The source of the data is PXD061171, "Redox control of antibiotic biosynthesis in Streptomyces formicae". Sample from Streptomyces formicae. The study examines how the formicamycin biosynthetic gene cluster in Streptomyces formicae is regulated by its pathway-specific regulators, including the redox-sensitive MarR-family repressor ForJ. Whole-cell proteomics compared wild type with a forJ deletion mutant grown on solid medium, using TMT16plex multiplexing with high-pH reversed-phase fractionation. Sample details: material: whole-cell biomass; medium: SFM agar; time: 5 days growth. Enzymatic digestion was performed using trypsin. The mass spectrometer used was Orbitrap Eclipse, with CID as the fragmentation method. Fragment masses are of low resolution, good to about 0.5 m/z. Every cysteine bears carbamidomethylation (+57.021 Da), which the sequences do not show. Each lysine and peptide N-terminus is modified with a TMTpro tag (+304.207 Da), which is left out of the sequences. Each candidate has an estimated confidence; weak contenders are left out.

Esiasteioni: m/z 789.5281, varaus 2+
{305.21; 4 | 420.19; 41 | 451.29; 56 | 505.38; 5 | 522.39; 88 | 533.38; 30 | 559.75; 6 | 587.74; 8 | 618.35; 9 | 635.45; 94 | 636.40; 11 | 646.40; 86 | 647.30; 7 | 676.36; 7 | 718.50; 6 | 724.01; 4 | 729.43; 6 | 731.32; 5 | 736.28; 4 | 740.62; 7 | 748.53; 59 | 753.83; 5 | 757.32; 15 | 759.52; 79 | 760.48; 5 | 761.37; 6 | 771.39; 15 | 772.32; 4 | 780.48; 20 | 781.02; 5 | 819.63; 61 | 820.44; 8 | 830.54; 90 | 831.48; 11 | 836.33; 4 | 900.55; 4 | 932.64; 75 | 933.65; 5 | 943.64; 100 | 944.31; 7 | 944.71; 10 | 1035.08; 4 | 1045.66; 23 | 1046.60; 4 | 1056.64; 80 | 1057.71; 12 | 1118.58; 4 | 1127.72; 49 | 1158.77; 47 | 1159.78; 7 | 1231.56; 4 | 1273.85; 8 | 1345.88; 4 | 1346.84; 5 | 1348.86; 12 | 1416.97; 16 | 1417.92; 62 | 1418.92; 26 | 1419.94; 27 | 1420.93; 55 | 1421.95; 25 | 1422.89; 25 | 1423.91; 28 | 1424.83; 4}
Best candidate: DLILAIIAK - 99%
Precursor error: +0.2 ppm
Matched intensity: 72%
Bond coverage: 8 of 8
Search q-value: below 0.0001
Order taken from the database: none
Assignments: {"b1": 420.19, "y1": 451.29, "y2": 522.39, "b2": 533.38, "a3 or y3-NH3": 618.35, "y3": 635.45, "y3 13C": 636.40, "b3": 646.40, "b3 13C": 647.30, "y4": 748.53, "b4": 759.52, "b4 13C": 760.48, "parent-H2O(2+)": 780.48, "y5": 819.63, "y5 13C": 820.44, "b5": 830.54, "b5 13C": 831.48, "y6": 932.64, "y6 13C": 933.65, "b6": 943.64, "y7": 1045.66, "y7 13C": 1046.60, "b7": 1056.64, "b7 13C": 1057.71, "b8": 1127.72, "y8": 1158.77, "y8 13C": 1159.78}